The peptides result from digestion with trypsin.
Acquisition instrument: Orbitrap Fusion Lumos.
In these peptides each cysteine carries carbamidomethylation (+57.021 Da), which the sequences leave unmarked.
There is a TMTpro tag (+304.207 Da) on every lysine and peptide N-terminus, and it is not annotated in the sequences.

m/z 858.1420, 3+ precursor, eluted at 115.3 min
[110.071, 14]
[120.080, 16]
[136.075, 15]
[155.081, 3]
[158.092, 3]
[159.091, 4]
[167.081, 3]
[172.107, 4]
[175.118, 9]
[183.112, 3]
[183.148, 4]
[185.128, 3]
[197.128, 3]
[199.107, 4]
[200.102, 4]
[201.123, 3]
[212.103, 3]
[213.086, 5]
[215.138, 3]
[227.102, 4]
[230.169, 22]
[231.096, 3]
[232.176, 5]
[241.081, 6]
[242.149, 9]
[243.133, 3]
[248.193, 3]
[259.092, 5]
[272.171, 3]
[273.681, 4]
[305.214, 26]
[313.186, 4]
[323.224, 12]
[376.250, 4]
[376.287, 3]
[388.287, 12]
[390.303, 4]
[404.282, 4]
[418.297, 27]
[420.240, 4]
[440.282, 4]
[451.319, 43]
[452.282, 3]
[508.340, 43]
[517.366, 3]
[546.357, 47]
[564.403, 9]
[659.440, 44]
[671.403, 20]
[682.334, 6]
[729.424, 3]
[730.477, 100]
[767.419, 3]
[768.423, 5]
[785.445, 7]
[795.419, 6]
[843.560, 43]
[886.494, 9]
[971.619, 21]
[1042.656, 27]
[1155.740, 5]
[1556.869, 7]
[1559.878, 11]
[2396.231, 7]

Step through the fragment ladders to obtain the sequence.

Converting the precursor at m/z 858.1420 (3+) to neutral mass gives 2571.404 Da.

The y series goes from the C-terminus, and its starting value is water plus a proton (19.018):
y1 451.319: +432.301 = K(+304.21)
y2 508.340: +57.021 = G
y3 671.403: +163.063 = Y
y4 785.445: +114.042 = N
y5 886.494: +101.049 = T
Gap between the last y ion and the whole peptide (MH+): 1685.92 = a stretch of undetermined residues

With a proton (1.007) as the starting point, the b ladder from the N-terminus reads:
b1 418.297: +417.290 = L/I with the terminal +304.21
b2 546.357: +128.060 = Q
b3 659.440: +113.083 = L/I
b4 730.477: +71.037 = A
b5 843.560: +113.083 = L/I
b6 971.619: +128.059 = Q
b7 1042.656: +71.037 = A
b8 1155.740: +113.084 = L/I

b 1155.740 plus y 886.494 differs from the neutral mass plus two protons by 531.18 = a stretch of undetermined residues

These steps get as far as LQLALQAL<531.18>TNYGK, leaving the gaps open. Leu and Ile weigh the same, so both are written L.

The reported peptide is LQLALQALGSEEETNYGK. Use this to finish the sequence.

GSEEE accounts for the 531.18 gap (calc. 531.181).
Calculated mass 2571.404 Da; observed 2571.404 Da.

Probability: 0.99
Annotated peaks: 451.32 is y1; 508.34 is y2; 671.40 is y3; 785.45 is y4; 886.49 is y5; 418.30 is b1; 546.36 is b2; 659.44 is b3; 730.48 is b4; 843.56 is b5; 971.62 is b6; 1042.66 is b7; 1155.74 is b8; 768.42 is y4-NH3; 390.30 is a1; 172.11 is int. QA-CO; 185.13 is int. LA; 200.10 is int. QA; 213.09 is int. ET-H2O; 231.10 is int. ET; 241.08 is int. EE-H2O; 242.15 is int. QL; 259.09 is int. EE; 313.19 is int. QLA; 136.08 is Y immonium; 305.21 is whole tag